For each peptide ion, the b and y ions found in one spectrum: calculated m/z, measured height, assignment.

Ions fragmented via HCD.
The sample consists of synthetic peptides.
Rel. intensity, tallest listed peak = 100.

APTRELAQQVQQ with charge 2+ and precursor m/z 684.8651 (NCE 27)
147.076 / 53 [y1], 169.097 / 2 [b2], 275.135 / 68 [y2],
370.208 / 2 [b7 2+], 374.203 / 19 [y3], 426.246 / 6 [b4],
434.238 / 15 [b8 2+], 498.267 / 84 [b9 2+], 502.262 / 13 [y4],
547.801 / 43 [b10 2+], 555.289 / 11 [b5], 611.831 / 26 [b11 2+],
630.321 / 7 [y5], 649.347 / 3 [y11 2+], 668.373 / 33 [b6],
701.358 / 5 [y6], 739.410 / 36 [b7], 867.468 / 46 [b8],
995.527 / 53 [b9], 1094.595 / 100 [b10], 1099.585 / 1 [y9],
1200.633 / 1 [y10], 1222.654 / 33 [b11]

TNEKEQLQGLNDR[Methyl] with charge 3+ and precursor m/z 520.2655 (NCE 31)
189.135 / 14 [y1], 216.098 / 13 [b2], 266.148 / 1 [y4 2+],
304.162 / 4 [y2], 345.140 / 5 [b3], 358.688 / 2 [y6 2+],
365.672 / 4 [b6 2+], 418.204 / 24 [y3], 422.214 / 3 [b7 2+],
473.235 / 1 [b4], 531.289 / 12 [y4], 571.296 / 4 [b10 2+],
588.310 / 100 [y5], 602.278 / 6 [b5], 607.828 / 9 [y10 2+],
628.318 / 2 [b11 2+], 672.349 / 12 [y11 2+], 716.369 / 34 [y6],
729.371 / 9 [y12 2+], 730.337 / 21 [b6], 829.453 / 7 [y7],
843.421 / 9 [b7], 957.511 / 4 [y8], 1028.501 / 1 [b9],
1086.554 / 5 [y9]

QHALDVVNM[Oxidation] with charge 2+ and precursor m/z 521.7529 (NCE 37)
166.053 / 100 [y1], 266.125 / 21 [b2], 280.096 / 49 [y2],
337.162 / 19 [b3], 450.246 / 7 [b4], 565.273 / 22 [b5],
664.341 / 49 [b6], 763.410 / 10 [b7]

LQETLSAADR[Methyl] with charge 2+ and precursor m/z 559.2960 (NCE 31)
189.135 / 12 [y1], 242.150 / 41 [b2], 304.162 / 2 [y2],
371.193 / 7 [b3], 375.199 / 5 [y3], 446.236 / 12 [y4],
472.240 / 4 [b4], 502.754 / 2 [y9 2+], 533.268 / 39 [y5],
646.352 / 21 [y6], 747.400 / 38 [y7], 876.442 / 100 [y8],
1004.501 / 2 [y9]

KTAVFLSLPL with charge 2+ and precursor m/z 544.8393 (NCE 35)
132.102 / 10 [y1], 229.155 / 100 [y2], 342.239 / 2 [y3],
400.255 / 2 [b4], 547.324 / 2 [b5], 660.408 / 5 [b6],
747.440 / 6 [b7], 860.524 / 14 [b8]

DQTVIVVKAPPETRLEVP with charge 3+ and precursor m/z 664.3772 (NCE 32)
116.071 / 89 [y1], 215.139 / 12 [y2], 244.093 / 100 [b2],
345.140 / 37 [b3], 444.209 / 14 [b4], 470.759 / 7 [y8 2+],
519.285 / 79 [y9 2+], 526.311 / 4 [b10 2+], 557.293 / 17 [b5],
618.851 / 12 [y11 2+], 639.359 / 4 [b12 2+], 656.361 / 10 [b6],
668.385 / 7 [y12 2+], 714.414 / 12 [y6], 717.919 / 13 [y13 2+],
774.461 / 31 [y14 2+], 823.996 / 9 [y15 2+], 843.457 / 7 [y7],
874.519 / 14 [y16 2+], 888.996 / 7 [b16 2+], 938.531 / 4 [b17 2+],
940.510 / 33 [y8], 954.562 / 6 [b9], 1037.563 / 98 [y9],
1108.600 / 34 [y10], 1236.695 / 15 [y11], 1335.763 / 5 [y12]

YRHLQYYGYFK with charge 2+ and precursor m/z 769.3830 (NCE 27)
147.113 / 53 [y1], 294.181 / 100 [y2], 320.172 / 26 [b2],
431.222 / 5 [b6 2+], 457.245 / 22 [y3], 512.754 / 11 [b7 2+],
514.266 / 47 [y4], 541.271 / 61 [y8 2+], 570.315 / 19 [b4],
609.801 / 13 [y9 2+], 622.796 / 49 [b9 2+], 677.329 / 28 [y5],
687.851 / 11 [y10 2+], 696.330 / 31 [b10 2+], 698.373 / 38 [b5],
840.393 / 29 [y6], 861.437 / 25 [b6], 968.451 / 13 [y7],
1024.500 / 32 [b7], 1081.535 / 59 [y8], 1218.594 / 27 [y9],
1244.585 / 86 [b9], 1391.653 / 43 [b10]